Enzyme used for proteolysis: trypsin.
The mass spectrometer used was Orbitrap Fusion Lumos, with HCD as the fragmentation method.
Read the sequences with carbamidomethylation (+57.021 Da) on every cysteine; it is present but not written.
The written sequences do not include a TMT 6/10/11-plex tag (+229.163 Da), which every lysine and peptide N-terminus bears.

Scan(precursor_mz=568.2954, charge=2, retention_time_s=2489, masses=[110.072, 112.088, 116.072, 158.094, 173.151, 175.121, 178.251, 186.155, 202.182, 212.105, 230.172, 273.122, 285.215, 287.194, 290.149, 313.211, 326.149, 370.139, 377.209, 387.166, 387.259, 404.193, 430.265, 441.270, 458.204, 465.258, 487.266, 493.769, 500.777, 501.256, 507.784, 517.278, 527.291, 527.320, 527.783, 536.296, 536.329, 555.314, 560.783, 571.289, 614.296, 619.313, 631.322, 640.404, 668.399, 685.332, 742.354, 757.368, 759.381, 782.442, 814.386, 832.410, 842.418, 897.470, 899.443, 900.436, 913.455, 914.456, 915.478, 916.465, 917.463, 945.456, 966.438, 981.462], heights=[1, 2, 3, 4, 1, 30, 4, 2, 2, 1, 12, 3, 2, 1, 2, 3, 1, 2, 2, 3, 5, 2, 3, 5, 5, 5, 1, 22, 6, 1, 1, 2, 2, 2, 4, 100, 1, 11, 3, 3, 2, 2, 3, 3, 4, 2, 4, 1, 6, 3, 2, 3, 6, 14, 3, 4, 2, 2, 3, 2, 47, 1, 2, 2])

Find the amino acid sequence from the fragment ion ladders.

The precursor sits at m/z 568.2954 with charge 2+, so the neutral mass is 1134.576 Da.

y series, C-terminal end first, starting from the mass of water plus a proton (19.018):
y1 175.121: +156.103 = R
y2 290.149: +115.028 = D
y3 404.193: +114.044 = N
y4 517.278: +113.085 = L/I
y5 631.322: +114.044 = N
y6 759.381: +128.059 = Q
Mass difference, last y ion to MH+: 376.20 = M(+15.99) with the terminal +229.16

In the b series, reading runs from the N-terminus and begins at a proton (1.007):
b1 377.209: +376.202 = M(+15.99) with the terminal +229.16
b3 619.313: +242.104 = tentatively N + Q, order unknown

The matched peptide reads M(ox)QNLNDR and has a calculated mass of 1134.565 Da. Note that the steps do not separate L from I.

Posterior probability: 99%
Peak identities: {"R-NH3 immonium": 112.088, "y1-NH3": 158.094, "y1": 175.121, "tag ion": 230.172, "y2-NH3": 273.122, "y2": 290.149, "b1": 377.209, "y3-NH3": 387.166, "y3": 404.193, "b2-CH4SO": 441.270, "y4": 517.278, "prec-CH4SO++": 536.296, "b3-CH4SO": 555.314, "y5-NH3": 614.296, "b3": 619.313, "y5": 631.322, "b4-CH4SO": 668.399, "y6-NH3": 742.354, "y6": 759.381, "b5-CH4SO": 782.442, "b6-CH4SO": 897.470}